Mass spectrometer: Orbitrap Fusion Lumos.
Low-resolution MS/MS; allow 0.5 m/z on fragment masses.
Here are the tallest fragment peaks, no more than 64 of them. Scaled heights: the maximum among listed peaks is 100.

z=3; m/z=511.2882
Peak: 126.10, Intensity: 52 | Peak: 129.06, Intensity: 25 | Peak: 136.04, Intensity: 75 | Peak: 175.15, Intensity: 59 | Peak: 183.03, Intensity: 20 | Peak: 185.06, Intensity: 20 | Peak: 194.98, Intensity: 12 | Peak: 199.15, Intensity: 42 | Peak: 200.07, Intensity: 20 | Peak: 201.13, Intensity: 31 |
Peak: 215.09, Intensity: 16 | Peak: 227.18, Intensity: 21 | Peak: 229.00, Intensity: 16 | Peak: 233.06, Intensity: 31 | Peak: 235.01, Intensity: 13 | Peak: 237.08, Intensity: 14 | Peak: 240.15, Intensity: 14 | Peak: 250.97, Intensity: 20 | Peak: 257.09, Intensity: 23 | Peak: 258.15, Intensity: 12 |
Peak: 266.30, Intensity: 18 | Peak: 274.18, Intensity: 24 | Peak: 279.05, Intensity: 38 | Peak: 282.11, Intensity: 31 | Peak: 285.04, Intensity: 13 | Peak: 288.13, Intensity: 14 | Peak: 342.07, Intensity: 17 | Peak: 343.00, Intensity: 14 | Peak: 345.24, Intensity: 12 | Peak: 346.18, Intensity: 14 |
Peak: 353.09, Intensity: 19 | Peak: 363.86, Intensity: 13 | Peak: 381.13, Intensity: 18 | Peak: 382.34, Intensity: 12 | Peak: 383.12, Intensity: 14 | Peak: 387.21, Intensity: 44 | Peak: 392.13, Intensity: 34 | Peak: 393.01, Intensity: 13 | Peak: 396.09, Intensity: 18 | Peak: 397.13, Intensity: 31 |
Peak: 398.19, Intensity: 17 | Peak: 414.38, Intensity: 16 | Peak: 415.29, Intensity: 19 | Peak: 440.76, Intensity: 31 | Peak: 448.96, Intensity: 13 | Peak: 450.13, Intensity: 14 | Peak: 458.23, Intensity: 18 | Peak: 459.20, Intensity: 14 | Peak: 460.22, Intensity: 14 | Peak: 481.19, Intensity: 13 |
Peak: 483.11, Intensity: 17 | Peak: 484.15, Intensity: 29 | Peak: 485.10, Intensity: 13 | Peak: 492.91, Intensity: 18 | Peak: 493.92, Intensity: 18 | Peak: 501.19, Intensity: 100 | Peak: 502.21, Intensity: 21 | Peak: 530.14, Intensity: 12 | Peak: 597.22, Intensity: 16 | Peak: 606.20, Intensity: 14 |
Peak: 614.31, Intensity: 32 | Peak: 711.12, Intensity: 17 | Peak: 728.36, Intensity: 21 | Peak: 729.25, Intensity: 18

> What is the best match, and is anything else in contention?
YDLLEK[Acetyl]NINIVR
ID confidence: 99%

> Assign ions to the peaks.
mz,ion
136.04,imm(Y)
175.15,y1
257.09,y2-NH3
274.18,y2
279.05,b2
387.21,y3
392.13,b3
501.19,y4
502.21,y4 iso1
614.31,y5
728.36,y6